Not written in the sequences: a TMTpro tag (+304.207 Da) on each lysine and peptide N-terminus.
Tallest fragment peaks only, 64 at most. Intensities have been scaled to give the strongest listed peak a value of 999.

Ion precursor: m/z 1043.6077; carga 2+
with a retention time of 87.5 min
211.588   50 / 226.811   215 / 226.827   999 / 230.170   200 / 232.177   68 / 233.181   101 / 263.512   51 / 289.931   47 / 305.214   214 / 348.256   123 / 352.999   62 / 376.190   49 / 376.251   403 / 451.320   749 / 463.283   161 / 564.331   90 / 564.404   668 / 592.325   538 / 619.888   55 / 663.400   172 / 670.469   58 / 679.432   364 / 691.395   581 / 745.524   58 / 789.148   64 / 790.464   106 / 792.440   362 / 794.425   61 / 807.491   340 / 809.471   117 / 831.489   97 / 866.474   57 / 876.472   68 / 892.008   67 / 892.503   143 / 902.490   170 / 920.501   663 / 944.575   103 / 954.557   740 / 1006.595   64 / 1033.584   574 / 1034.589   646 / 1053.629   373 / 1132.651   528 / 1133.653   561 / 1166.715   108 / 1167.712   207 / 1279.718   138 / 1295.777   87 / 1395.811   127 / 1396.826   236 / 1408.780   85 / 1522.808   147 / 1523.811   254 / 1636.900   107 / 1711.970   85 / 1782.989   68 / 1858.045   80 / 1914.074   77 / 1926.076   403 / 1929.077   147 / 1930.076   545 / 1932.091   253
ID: ASEVTQLVFQDLK, probability 99%
PTMs: only the fixed ones | Theoretical neutral mass: 2085.1967 Da | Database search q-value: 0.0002 | Protein: Two component response regulator (ragA, Q6MHZ0) | Residues: 122-134 | Species: Bdellovibrio bacteriovorus | Observed mass: 2085.201 Da | Order not fixed by the main ion series: none
Ion assignments: y1 451.320, y2 564.404, y3 679.432, y4 807.491, y5 954.557, y6 1053.629, y7 1166.715, y9 1395.811, b1 376.251, b2 463.283, b3 592.325, b4 691.395, b5 792.440, b6 920.501, b7 1033.584, b8 1132.651, b9 1279.718, b11 1522.808, y4-NH3 790.464, b6-H2O 902.490, a1 348.256, a3 564.331, a4 663.400, a6 892.503, tag ion 305.214, b7 iso1 1034.589, b8 iso1 1133.653, b11 iso1 1523.811

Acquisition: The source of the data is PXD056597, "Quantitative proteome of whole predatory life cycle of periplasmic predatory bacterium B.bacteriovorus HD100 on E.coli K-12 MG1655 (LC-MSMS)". The sample is from Bdellovibrio bacteriovorus HD100. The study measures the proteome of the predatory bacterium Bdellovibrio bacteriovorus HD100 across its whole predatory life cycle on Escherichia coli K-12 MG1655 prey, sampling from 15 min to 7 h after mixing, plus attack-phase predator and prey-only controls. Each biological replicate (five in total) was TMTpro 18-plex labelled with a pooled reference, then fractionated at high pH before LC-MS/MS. Recorded for this sample: strain: HD100 and K-12 MG1655; material: cell pellet; genotype: wild type; medium: Ca/HEPES buffer. Protease used: trypsin. Which instrument? Orbitrap Fusion Lumos.